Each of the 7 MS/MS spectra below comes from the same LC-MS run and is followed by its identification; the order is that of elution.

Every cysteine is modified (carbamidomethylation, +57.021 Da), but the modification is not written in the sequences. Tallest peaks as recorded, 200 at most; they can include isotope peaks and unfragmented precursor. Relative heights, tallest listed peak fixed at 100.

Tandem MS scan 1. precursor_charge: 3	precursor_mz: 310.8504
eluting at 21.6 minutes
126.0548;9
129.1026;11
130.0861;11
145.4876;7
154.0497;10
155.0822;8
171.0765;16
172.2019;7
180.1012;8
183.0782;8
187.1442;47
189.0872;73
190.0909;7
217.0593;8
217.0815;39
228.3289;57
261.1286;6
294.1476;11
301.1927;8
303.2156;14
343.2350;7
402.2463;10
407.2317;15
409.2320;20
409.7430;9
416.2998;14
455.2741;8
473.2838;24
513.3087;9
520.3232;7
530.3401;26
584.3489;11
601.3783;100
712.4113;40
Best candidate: LSEANIRK
Est. probability: 0.99
Annotation:
303.2156  y(2)
416.2998  y(3)
530.3401  y(4)
601.3783  y(5)
301.1927  y(5)++
409.2320  y(7)++
129.1026  y(1)-H2O
130.0861  y(1)-NH3
513.3087  y(4)-NH3
584.3489  y(5)-NH3
712.4113  y(6)-H2O
455.2741  internal ANIR

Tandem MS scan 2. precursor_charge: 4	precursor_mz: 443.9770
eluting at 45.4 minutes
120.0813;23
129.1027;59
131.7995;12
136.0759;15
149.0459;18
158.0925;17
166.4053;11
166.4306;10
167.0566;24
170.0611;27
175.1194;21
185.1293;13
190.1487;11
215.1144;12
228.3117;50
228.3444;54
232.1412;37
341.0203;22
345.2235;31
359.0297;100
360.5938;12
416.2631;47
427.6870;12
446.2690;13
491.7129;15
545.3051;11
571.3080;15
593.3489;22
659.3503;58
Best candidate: MHQERGDQVVFITGR
Est. probability: 0.90
Annotation:
175.1194  y(1)
232.1412  y(2)
446.2690  y(4)
593.3489  y(5)
427.6870  b(7)++
491.7129  b(8)++
158.0925  y(1)-NH3
215.1144  y(2)-NH3
120.0813  immonium F
Probable co-eluting peptide: VKVDEVGGEALGR, 3+, precursor 443.58. Ions: y(3) 345.2235, y(4) 416.2631, y(5) 545.3051, b(5) 571.3080, y(7) 659.3503

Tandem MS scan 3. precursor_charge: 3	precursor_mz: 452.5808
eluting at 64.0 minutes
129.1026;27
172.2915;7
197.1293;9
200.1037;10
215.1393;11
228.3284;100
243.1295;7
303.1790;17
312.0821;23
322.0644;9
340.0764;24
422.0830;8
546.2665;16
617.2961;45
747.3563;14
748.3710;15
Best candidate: EIIAQALANEQR
Est. probability: 0.90
Annotation:
303.1790  y(2)
546.2665  y(4)
617.2961  y(5)
243.1295  b(2)
215.1393  a(2)

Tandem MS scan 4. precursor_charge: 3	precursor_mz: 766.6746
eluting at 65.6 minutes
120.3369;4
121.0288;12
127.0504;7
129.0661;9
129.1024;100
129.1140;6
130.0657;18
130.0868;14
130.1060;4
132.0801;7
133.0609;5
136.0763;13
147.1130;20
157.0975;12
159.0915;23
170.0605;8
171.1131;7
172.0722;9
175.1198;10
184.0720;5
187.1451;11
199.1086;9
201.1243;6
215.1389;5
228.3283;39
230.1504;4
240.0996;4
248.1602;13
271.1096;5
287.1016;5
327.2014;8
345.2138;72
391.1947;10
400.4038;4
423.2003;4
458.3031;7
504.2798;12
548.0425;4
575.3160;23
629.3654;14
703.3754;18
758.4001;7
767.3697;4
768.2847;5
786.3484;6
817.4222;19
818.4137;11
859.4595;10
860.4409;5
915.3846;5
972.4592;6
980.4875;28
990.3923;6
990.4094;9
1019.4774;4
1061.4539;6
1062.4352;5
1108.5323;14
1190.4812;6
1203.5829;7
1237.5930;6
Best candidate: VEGHTDFM(+15.99)GAEQYNQALSER
Est. probability: 0.99
Annotation:
175.1198  y(1)
391.1947  y(3)
504.2798  y(4)
575.3160  y(5)
703.3754  y(6)
817.4222  y(7)
980.4875  y(8)
1108.5323  y(9)
1237.5930  y(10)
423.2003  b(4)
786.3484  b(7)
990.3923  b(9)
1061.4539  b(10)
1190.4812  b(11)
1062.4352  b(19)++
915.3846  b(8)-H2O
201.1243  a(2)
129.1140  immonium R
136.0763  immonium Y

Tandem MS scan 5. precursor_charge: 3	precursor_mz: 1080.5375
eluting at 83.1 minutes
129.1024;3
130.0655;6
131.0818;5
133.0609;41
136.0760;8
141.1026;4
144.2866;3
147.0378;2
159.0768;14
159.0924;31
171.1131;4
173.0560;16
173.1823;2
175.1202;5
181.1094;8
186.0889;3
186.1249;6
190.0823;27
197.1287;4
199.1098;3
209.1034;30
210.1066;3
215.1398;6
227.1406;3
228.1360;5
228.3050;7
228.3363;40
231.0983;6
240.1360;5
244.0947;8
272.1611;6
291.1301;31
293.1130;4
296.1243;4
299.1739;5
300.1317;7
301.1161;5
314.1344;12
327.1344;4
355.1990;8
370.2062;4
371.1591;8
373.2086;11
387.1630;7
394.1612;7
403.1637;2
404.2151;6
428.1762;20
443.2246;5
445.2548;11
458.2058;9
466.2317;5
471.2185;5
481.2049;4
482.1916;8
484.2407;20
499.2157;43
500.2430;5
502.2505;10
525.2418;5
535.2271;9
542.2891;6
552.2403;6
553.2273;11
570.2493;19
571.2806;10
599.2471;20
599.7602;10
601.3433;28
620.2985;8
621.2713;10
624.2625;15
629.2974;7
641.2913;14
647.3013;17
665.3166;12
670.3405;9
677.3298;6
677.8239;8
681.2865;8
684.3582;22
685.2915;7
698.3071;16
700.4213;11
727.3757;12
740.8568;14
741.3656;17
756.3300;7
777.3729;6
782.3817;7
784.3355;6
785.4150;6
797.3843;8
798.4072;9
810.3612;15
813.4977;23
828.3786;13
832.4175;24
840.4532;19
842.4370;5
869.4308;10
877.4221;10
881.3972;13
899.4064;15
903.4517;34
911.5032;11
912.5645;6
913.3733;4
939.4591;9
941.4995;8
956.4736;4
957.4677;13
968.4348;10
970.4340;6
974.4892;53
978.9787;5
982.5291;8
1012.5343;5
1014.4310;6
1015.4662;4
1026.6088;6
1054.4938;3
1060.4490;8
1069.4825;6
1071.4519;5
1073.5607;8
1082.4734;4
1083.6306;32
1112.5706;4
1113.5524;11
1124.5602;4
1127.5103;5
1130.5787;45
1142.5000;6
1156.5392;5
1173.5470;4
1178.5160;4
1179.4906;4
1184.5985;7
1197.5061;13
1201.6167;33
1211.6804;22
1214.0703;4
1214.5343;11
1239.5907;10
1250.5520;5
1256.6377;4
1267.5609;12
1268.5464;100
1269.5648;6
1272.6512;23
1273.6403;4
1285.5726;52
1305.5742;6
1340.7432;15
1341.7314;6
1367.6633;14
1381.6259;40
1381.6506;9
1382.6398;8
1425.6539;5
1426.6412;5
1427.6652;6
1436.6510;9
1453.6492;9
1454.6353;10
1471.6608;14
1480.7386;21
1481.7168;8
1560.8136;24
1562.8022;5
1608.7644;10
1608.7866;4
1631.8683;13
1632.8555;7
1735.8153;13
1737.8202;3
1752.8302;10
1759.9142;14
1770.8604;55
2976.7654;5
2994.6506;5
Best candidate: HAPNYDHAYQAIVQAGYEQGNVLVGVAAQR
Est. probability: 0.99
Annotation:
175.1202  y(1)
445.2548  y(4)
601.3433  y(6)
700.4213  y(7)
813.4977  y(8)
912.5645  y(9)
1026.6088  y(10)
1083.6306  y(11)
1211.6804  y(12)
1340.7432  y(13)
1560.8136  y(15)
1631.8683  y(16)
1759.9142  y(17)
209.1034  b(2)
535.2271  b(9)++
1197.5061  b(10)
599.2471  b(10)++
1268.5464  b(11)
1381.6259  b(12)
740.8568  b(13)++
1608.7644  b(14)
1214.0703  b(22)++
1179.4906  b(10)-H2O
1250.5520  b(11)-H2O
181.1094  a(2)
228.1360  internal GVA
299.1739  internal VQA
300.1317  internal QGN
136.0760  immonium Y
210.1066  b(2) isotope
1382.6398  b(12) isotope

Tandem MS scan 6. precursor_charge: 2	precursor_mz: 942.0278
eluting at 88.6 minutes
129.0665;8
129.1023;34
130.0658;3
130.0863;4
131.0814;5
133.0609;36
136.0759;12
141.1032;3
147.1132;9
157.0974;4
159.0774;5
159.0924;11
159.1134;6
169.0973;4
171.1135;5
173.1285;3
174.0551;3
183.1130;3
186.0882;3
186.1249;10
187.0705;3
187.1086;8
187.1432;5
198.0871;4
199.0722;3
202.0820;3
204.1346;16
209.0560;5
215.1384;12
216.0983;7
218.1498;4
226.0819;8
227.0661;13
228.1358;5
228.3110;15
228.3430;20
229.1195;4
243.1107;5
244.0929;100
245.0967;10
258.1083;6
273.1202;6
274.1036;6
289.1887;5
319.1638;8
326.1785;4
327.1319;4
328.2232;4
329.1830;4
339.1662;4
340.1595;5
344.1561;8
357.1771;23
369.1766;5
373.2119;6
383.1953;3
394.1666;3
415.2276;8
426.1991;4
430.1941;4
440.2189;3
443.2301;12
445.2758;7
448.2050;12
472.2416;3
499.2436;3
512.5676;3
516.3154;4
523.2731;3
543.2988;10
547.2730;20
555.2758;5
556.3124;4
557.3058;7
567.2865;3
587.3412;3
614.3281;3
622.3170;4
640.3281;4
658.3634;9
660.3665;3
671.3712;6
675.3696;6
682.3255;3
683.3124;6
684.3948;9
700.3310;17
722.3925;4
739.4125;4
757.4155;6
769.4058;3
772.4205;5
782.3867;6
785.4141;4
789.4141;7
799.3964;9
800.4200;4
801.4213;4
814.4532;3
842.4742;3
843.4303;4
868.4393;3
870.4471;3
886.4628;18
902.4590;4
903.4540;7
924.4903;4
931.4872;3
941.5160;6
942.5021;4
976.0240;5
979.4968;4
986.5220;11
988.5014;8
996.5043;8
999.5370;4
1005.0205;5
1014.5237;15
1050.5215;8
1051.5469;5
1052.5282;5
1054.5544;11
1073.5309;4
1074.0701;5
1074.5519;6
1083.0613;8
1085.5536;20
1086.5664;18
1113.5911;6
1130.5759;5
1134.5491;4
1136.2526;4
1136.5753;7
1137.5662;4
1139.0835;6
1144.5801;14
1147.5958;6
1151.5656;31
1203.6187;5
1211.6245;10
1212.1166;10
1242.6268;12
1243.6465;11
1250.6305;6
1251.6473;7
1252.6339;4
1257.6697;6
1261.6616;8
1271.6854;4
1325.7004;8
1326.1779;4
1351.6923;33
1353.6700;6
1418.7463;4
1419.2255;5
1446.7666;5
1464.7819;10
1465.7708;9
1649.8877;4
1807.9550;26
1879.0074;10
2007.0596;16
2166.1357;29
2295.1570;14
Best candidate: TLLANILSAGSSAPITPEK
Est. probability: 0.90
Annotation:
147.1132  y(1)
373.2119  y(3)
587.3412  y(5)
684.3948  y(6)
842.4742  y(8)
986.5220  y(10)
1144.5801  y(12)
1257.6697  y(13)
215.1384  b(2)
328.2232  b(3)
129.1023  y(1)-H2O
130.0863  y(1)-NH3
769.4058  y(16)-H2O++
187.1432  a(2)

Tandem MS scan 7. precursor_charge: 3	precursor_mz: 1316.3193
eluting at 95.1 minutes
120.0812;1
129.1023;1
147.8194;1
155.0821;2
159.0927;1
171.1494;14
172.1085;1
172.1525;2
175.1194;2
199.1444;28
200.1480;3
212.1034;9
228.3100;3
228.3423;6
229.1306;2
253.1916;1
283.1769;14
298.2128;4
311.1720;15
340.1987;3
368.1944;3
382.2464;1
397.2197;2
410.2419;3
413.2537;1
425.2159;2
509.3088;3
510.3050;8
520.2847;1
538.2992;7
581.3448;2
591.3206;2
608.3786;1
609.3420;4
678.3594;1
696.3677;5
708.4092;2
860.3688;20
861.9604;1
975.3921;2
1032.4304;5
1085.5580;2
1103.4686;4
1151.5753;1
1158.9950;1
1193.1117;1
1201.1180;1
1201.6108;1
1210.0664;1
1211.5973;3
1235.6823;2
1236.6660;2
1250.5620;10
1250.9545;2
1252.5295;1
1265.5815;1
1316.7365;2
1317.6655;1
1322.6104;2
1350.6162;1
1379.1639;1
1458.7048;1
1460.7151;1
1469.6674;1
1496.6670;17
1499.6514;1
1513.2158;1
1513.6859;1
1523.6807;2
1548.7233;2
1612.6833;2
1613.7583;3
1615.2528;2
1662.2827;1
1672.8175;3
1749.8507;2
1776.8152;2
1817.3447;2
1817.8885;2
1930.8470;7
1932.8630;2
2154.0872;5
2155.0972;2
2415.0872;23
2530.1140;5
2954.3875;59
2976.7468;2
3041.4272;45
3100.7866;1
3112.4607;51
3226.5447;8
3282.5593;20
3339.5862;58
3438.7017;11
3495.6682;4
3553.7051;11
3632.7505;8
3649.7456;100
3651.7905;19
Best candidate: VVVPGGVGGLASPTLLDVNRDGVYDFVFAGDYGGNMYR
Est. probability: 0.99
Annotation:
175.1194  y(1)
860.3688  y(7)
975.3921  y(8)
1032.4304  y(9)
1103.4686  y(10)
1496.6670  y(13)
1930.8470  y(17)
2415.0872  y(21)
2530.1140  y(22)
2954.3875  y(26)
3041.4272  y(27)
3112.4607  y(28)
3282.5593  y(30)
3339.5862  y(31)
3495.6682  y(33)
3649.7456  y(35)
199.1444  b(2)
298.2128  b(3)
509.3088  b(6)
608.3786  b(7)
171.1494  a(2)
155.0821  internal PG
212.1034  internal PGG
311.1720  internal VPGG
368.1944  internal PGGVG
425.2159  internal PGGVGG
120.0812  immonium F
172.1525  a(2) isotope
200.1480  b(2) isotope

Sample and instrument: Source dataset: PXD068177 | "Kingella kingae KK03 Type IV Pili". The sample was obtained from Kingella kingae PYKK081. Pili sheared from plate-grown bacteria, ultracentrifuged and ammonium sulfate precipitated; PreOmics iST in-solution LysC/trypsin digestion; nano UPLC on Orbitrap Exploris 480, data-dependent acquisition; MaxQuant search. The sample: strain: KK03; genotype: wild type; material: purified type IV pili; medium: chocolate agar. The proteins underwent trypsin digestion. Acquisition was done on Orbitrap Exploris 480.